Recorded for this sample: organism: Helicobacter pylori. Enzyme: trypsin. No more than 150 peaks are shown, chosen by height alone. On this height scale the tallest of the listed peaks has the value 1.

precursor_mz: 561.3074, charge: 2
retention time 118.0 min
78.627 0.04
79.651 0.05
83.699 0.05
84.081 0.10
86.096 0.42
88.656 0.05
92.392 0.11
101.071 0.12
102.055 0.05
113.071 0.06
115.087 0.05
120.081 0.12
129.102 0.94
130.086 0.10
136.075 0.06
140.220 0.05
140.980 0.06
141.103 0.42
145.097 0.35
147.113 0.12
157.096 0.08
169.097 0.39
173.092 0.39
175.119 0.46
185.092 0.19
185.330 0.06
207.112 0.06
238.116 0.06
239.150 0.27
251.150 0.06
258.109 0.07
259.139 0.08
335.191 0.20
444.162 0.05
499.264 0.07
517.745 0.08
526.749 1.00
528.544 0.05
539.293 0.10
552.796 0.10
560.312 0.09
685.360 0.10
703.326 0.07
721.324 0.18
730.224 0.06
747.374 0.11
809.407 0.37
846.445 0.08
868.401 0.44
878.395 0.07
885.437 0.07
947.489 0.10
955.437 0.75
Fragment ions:
175.119	y1
809.407	y7
157.096	b1
499.264	b4
747.374	b6
846.445	b7
947.489	b8
259.139	y2-NH3
129.102	a1
552.796	parent-NH3 2+
102.055	immonium E
120.081	immonium F
Peptide matches: {"[+57.0215]-VRGETFVTR": "weak, 60%", "VRGE[+57.0215]TFVTR": "very weak, 10%"}
The site of the modification is ambiguous.
Measured neutral mass: 1120.600 Da